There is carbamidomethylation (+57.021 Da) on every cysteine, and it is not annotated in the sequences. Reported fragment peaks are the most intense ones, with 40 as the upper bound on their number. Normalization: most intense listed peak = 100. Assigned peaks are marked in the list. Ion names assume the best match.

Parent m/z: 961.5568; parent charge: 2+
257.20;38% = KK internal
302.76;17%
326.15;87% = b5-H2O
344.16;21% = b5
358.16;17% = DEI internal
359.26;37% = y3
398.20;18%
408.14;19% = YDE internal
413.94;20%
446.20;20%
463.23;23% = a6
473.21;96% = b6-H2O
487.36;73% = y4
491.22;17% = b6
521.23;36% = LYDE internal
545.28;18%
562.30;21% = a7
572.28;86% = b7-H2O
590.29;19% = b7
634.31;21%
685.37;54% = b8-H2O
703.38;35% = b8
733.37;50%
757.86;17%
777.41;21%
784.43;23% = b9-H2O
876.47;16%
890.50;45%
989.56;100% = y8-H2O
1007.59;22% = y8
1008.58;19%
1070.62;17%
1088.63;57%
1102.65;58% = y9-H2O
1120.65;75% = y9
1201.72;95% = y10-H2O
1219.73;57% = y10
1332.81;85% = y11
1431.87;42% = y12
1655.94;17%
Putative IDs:
#1 GTGGAFVLVLYDEIKKVL 90%
Mods: none; Molecular formula: C91H148N20O25; Calculated mass: 1921.0925 Da; Precursor mass error: +3.4 ppm; Matched intensity: 77%; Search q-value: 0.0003; Observed mass: 1921.099 Da; Order taken from the database: G1-A5, Y11-I14, K16-L18

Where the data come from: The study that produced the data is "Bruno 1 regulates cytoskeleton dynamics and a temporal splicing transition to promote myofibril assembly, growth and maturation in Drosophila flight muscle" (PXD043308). The specimen is from Drosophila melanogaster. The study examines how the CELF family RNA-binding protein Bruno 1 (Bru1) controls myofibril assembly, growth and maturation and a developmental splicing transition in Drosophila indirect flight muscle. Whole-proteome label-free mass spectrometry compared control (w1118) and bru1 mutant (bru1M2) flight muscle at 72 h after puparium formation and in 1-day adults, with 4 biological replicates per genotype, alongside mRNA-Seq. Dissected flight muscle (30 flies per sample) processed with iST kit (trypsin); peptides separated on 25 cm C18 nanoLC column, 100 min gradient; Q Exactive HF, data-dependent top-10 acquisition, label-free. Conditions of this sample: material: flight muscle. The protease used was trypsin. MS/MS on Q Exactive HF, fragmentation by HCD.